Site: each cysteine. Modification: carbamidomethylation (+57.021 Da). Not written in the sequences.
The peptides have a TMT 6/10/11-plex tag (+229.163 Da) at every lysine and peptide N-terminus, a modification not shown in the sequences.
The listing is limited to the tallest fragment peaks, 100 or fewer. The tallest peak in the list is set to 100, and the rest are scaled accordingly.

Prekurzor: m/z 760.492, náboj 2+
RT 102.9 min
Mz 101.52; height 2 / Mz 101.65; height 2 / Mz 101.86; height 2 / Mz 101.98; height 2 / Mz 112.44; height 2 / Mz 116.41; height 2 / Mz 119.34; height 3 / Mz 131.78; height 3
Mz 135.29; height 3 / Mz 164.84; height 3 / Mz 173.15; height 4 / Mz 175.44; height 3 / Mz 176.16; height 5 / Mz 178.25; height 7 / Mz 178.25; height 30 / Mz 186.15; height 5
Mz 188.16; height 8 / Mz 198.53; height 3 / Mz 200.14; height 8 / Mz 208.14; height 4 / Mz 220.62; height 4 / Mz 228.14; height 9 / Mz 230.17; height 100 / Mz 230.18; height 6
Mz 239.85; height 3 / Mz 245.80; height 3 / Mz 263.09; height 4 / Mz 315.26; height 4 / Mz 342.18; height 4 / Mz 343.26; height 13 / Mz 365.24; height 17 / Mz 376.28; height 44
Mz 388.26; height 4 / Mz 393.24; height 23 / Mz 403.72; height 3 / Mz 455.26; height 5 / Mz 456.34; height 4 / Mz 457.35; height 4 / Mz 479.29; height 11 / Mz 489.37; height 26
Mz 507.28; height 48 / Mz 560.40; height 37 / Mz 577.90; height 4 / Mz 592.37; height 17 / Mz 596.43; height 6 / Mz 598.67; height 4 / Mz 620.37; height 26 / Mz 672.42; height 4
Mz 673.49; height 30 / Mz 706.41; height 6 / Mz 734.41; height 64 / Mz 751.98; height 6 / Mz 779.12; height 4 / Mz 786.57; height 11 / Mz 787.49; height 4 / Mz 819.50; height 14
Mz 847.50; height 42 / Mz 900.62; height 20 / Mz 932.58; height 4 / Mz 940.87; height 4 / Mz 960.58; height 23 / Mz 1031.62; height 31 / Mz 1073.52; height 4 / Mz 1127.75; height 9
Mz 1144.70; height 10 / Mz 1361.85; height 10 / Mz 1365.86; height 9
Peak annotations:
376.28: y1+ +K
489.37: y2+ +I
560.40: y3+ +A
673.49: y4+ +I
786.57: y5+ +I
900.62: y6+ +N
1127.75: y8+ +NI
393.24: b1+ +Y
507.28: b2+ +N
620.37: b3+ +I
734.41: b4+ +N
847.50: b5+ +I
960.58: b6+ +I
1031.62: b7+ +A
1144.70: b8+ +I
365.24: a1+
479.29: a2+
592.37: a3+
706.41: a4+
819.50: a5+
932.58: a6+
751.98: precursor-NH3++
200.14: int(NI-CO)
228.14: int(NI)
342.18: int(NIN)
455.26: int(NINI)
230.17: whole tag
Peptide: YNINIIAIK
Confidence: confident
Formula: C66[13C]8H124N14[15N]2O17
Backbone bonds with an ion: 8 of 8
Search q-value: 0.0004
Protein match: TrkA-N domain protein (Dhaf_1585, B8FPB0)

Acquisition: Species of origin: Desulfitobacterium hafniense DCB-2. The sample: strain: DCB-2; material: cells; extract: OFF-Gel peptide fraction; fraction: 12. Digestion was done with trypsin. Which instrument and fragmentation? Orbitrap Fusion Lumos and HCD.